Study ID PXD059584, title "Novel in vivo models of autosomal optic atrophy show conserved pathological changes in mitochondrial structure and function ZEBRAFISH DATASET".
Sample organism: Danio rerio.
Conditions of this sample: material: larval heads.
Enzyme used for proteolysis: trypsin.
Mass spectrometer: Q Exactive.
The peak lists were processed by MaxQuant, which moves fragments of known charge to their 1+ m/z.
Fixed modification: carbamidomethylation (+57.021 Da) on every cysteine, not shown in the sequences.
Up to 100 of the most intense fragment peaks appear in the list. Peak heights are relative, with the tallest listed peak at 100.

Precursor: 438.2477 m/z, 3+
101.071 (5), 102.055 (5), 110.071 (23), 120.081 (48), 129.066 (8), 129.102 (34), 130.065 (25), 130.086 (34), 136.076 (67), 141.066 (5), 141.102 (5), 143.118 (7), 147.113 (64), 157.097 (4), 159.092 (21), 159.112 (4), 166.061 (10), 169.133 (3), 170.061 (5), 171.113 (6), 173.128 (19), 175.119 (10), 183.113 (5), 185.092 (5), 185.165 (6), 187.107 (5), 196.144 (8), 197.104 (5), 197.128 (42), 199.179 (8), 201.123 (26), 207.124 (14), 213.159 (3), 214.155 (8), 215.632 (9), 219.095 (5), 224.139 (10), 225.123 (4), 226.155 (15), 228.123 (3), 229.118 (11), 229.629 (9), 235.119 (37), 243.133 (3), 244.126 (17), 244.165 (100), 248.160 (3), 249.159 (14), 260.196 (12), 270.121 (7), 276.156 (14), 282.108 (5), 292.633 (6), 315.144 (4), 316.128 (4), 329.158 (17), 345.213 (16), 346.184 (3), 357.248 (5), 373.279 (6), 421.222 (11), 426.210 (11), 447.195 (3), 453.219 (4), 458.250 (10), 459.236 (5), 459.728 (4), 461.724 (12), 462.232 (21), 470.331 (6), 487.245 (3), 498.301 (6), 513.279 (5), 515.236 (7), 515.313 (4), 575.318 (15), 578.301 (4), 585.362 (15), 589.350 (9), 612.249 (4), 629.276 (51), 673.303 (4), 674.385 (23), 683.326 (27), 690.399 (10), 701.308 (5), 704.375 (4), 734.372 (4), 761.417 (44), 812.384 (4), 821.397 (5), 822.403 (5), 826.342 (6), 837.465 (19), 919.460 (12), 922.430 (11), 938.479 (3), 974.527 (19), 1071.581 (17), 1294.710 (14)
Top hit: QLPHFTSELIK, probability 0.99
Elemental formula: C61H97N15O17; Error: +2.0 ppm; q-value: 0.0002; Source protein: Activating signal cointegrator 1 complex subunit 3 (snrnp200, B0S754); Location: 1958-1968; Organism: Danio rerio
Peak identities:
147.113,y1
260.196,y2
373.279,y3
589.350,y5
690.399,y6
837.465,y7
974.527,y8
1071.581,y9
129.102,y1-H2O
130.086,y1-NH3
224.139,b2-H2O
225.123,b2-NH3
458.250,b4-H2O
459.236,b4-NH3
229.629,b4-H2O++
922.430,b8-H2O
461.724,b8-H2O++
101.071,a1
214.155,a2
102.055,imm(E)
110.071,imm(H)
120.081,imm(F)